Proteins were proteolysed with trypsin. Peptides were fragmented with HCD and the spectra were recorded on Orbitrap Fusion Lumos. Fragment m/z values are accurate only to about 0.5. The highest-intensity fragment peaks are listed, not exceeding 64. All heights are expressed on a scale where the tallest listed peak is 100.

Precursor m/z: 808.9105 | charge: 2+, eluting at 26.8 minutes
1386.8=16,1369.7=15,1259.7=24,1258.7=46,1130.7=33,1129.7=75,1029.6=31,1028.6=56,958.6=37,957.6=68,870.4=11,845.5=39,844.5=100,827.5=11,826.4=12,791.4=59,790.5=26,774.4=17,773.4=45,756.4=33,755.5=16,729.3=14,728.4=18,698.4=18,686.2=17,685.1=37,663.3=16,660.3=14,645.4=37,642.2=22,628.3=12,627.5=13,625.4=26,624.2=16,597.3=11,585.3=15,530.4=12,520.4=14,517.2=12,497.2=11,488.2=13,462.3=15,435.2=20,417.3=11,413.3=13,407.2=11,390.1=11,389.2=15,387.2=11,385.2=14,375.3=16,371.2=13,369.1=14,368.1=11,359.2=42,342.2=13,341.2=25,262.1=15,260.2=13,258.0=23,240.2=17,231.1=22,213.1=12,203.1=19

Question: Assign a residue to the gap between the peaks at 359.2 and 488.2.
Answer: A difference of 129.0 is observed; it matches glutamate (E), residue mass 129.0.

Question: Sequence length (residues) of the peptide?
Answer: 14 amino acid residues.

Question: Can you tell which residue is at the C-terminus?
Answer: Lysine (K)

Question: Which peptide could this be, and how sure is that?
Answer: {"TEQETALAQQQEIK": "confident, 99%"}

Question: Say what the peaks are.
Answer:
203.1 a2
213.1 b2-H2O
231.1 b2
260.2 y2
341.2 b3-H2O
359.2 b3
371.2 y3-H2O
389.2 y3
488.2 b4
517.2 y4
627.5 y5-H2O
642.2 b6-H2O
645.4 y5
660.3 b6
685.1 y12-H2O^2
755.5 y6-H2O or b7-H2O
756.4 y6-NH3 or b7-NH3
773.4 y6 or b7
826.4 b8-H2O
844.5 y7
845.5 y7+i
957.6 y8
958.6 y8+i
1028.6 y9
1029.6 y9+i
1129.7 y10
1130.7 y10+i
1258.7 y11
1259.7 y11+i
1369.7 y12-NH3
1386.8 y12

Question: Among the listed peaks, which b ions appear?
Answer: b2, b3, b4 and b6.

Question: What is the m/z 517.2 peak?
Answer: The ion y4 gives the peak at m/z 517.2; it corresponds to the last 4 residues (QEIK), charge 1+.